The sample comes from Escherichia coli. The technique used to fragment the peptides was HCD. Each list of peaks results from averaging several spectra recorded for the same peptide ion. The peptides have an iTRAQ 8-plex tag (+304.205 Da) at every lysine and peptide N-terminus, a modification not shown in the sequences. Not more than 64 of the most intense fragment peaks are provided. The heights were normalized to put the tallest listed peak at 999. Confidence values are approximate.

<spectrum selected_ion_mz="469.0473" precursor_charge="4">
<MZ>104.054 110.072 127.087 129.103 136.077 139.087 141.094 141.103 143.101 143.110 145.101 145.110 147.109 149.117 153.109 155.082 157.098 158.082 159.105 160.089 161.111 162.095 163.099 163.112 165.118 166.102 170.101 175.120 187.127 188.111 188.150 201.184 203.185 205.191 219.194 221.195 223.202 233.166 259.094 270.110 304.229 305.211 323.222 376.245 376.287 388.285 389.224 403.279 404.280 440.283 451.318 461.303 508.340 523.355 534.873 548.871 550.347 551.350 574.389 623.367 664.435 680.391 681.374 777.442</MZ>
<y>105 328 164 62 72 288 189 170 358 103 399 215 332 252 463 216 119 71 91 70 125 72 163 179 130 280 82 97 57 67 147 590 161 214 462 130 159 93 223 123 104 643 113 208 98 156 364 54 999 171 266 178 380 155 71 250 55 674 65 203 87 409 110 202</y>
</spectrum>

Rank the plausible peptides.
VFIKPGN[+0.9840]GK - very high, 99%

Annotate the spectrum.
270.110,internal PGN[+0.9840]
305.211,tag ion
376.287,a1
389.224,y5++
404.280,b1
451.318,y1
508.340,y2
523.355,a2
548.871,b4++
551.350,b2
623.367,y3
664.435,b3
680.391,y4
777.442,y5